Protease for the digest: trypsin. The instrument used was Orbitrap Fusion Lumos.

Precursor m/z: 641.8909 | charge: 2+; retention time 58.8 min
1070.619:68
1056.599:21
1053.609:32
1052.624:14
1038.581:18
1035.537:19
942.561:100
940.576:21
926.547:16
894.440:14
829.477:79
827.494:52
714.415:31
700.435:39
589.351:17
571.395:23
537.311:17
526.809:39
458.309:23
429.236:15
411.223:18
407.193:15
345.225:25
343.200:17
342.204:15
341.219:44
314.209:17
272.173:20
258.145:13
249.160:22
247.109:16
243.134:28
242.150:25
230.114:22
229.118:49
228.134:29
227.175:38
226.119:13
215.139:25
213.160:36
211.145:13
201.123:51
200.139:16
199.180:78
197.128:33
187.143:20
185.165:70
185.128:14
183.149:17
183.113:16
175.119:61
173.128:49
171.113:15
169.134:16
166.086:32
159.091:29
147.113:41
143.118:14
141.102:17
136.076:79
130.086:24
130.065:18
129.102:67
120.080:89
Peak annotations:
ion	m/z
y1	175.12
y3	345.23
y4	458.31
y5	571.40
y6	700.44
y7	829.48
y8	942.56
y9	1070.62
b2	213.16
b3	341.22
y6-NH3++	342.20
y9-H2O++	526.81
a2	185.17
Suggested sequence: IVQLEELLAVR
Assignment confidence: almost certain, 99%
Could also be: none
Modified residues: none; Molecular formula: C58H103N15O17; Monoisotopic mass: 1281.7656 Da; Precursor mass error: +1.3 ppm; Bond coverage: 8 of 10; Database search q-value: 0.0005; Order not fixed by the main ion series: I1-V2, A9-V10